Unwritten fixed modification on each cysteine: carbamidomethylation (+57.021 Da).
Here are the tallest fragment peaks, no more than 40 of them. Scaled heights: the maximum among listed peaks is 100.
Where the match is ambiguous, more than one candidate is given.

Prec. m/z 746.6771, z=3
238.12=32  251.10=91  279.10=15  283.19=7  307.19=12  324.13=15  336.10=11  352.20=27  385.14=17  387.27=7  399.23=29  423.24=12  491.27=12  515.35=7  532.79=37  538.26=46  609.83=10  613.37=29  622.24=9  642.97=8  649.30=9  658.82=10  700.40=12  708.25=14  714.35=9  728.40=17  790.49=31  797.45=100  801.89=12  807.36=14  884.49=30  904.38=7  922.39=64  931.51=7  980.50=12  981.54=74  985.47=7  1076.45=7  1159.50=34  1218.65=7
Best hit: TLHADPGDDPGT(+79.97)PSPSPEVIR (firm, 99%)
Elemental formula: C92H145N26O37P | Theoretical neutral mass: 2237.0002 Da | Error: +4.2 ppm | Share of listed intensity explained: 70% | Backbone bonds with an ion: 12 of 20 | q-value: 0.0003 | Protein match: GEM-interacting protein (GMIP, Q9P107) | Residues: 649-669 | Species: Homo sapiens | Order taken from the database: T1-H3, P6-D8, P10-G11, P17-E18, V19-R21
Annotation:
238.12=32(?)  251.10=91(?)  279.10=15(?)  283.19=7(?)  307.19=12(y5(2+))  324.13=15(internal HAD)  336.10=11(internal PGT(+79.97))  352.20=27(b3)  385.14=17(internal DPGD)  387.27=7(y3)  399.23=29(y7(2+))  423.24=12(b4)  491.27=12(y9(2+))  515.35=7(?)  532.79=37(y10-H3PO4(2+))  538.26=46(b5)  609.83=10(y12-H3PO4(2+))  613.37=29(y5)  622.24=9(?)  642.97=8(?)  649.30=9(?)  658.82=10(y12(2+))  700.40=12(y6)  708.25=14(?)  714.35=9(?)  728.40=17(?)  790.49=31(?)  797.45=100(y7)  801.89=12(y16-H3PO4(2+))  807.36=14(b8)  884.49=30(y8)  904.38=7(b9-H2O)  922.39=64(b9)  931.51=7(?)  980.50=12(?)  981.54=74(y9)  985.47=7(?)  1076.45=7(b11)  1159.50=34(b12-H3PO4)  1218.65=7(y12-H3PO4)

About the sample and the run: Sample: Homo sapiens. Conditions of this sample: strain: Jurkat (CD22BBz CAR clone) co-incubated with NALM6; material: cells; time: 15 min co-incubation; extract: phosphopeptides (TiO2 and Fe-NTA enrichment); fraction: high pH fraction 11. Protease: trypsin. Instrument: Q Exactive HF-X, HCD.